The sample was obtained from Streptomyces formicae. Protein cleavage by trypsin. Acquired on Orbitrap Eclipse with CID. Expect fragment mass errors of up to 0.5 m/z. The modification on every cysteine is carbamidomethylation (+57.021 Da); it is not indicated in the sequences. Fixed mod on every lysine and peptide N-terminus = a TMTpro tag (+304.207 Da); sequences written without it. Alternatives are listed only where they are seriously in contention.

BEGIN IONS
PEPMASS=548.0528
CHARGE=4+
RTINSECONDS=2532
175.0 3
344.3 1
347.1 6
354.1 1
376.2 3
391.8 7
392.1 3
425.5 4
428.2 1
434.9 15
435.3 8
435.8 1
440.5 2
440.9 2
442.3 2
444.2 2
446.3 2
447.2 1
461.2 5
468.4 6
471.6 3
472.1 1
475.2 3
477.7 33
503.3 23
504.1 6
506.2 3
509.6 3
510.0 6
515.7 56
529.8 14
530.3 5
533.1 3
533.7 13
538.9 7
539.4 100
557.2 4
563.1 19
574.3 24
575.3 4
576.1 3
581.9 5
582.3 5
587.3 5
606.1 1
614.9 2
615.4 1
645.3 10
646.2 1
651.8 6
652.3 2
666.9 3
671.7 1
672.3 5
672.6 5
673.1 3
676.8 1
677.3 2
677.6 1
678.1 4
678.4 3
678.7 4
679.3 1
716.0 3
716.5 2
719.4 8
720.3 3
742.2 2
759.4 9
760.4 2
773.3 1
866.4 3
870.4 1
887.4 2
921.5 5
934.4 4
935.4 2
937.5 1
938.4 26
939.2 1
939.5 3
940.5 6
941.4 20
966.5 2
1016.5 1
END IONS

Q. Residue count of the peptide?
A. Residues: 15.

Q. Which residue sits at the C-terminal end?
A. R = arginine.

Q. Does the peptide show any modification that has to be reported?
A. No modifications to list.

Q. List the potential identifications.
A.
1) LKAHDEQNAAGVGDR (99%)

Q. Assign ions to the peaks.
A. 175.0 y1, 347.1 y3, 446.3 y4, 503.3 y5, 574.3 y6, 645.3 y7, 759.4 y8, 887.4 y9, 529.8 b4^2, 716.0 b7^2, 477.7 b7^3, 515.7 b8^3, 539.4 b9^3, 563.1 b10^3, 941.4 b13-18^2, 533.7 b9-18^3 or b9-17^3, 504.1 y5+i, 575.3 y6+i, 646.2 y7+i, 760.4 y8+i